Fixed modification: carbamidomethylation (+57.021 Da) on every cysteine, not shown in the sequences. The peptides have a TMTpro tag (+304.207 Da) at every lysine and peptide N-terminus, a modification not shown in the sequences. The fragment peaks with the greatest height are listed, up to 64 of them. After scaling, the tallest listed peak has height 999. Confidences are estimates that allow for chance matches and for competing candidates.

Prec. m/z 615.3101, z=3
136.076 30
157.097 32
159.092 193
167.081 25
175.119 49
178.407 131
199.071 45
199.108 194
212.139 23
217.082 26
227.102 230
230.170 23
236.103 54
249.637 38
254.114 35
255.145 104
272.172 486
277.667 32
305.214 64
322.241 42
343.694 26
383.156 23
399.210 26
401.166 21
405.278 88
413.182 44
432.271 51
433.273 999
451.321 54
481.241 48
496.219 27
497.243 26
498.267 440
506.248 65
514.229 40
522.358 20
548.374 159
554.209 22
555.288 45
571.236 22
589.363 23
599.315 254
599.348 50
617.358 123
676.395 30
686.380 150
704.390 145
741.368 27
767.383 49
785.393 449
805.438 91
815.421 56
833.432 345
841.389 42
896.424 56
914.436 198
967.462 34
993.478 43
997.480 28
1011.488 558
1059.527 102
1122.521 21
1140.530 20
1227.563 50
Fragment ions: 175.119 [y(1)], 272.172 [y(2)], 498.267 [y(4)], 249.637 [y(4)(2+)], 599.315 [y(5)], 785.393 [y(6)], 914.436 [y(7)], 1011.488 [y(8)], 506.248 [y(8)(2+)], 1140.530 [y(9)], 1227.563 [y(10)], 433.273 [b(1)], 617.358 [b(3)], 704.390 [b(4)], 833.432 [b(5)], 1059.527 [b(7)], 255.145 [y(2)-NH3], 481.241 [y(4)-NH3], 767.383 [y(6)-H2O], 896.424 [y(7)-H2O], 993.478 [y(8)-H2O], 497.243 [y(8)-H2O(2+)], 1122.521 [y(9)-H2O], 599.348 [b(3)-H2O], 686.380 [b(4)-H2O], 815.421 [b(5)-H2O], 405.278 [a(1)], 589.363 [a(3)], 676.395 [a(4)], 805.438 [a(5)], 199.071 [int(SE-H2O)], 199.108 [int(TP)], 217.082 [int(SE)], 227.102 [int(EP)], 401.166 [int(PSSE)], 413.182 [int(PEW)], 514.229 [int(PEWT)], 159.092 [imm. W], 305.214 [tag ion]
Candidate: QPSSEPEWTPEPR (99%)
Explained intensity: 85% | Bonds covered: 10 of 12 | Protein's organism: Homo sapiens

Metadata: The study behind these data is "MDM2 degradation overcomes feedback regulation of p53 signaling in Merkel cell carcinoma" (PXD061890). The sample under study is from Homo sapiens. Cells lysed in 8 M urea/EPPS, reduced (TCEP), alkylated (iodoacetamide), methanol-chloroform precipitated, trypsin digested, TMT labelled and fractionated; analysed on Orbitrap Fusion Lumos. Proteins were subjected to digestion with trypsin. The spectra come from Orbitrap Fusion Lumos, and fragmentation was by HCD.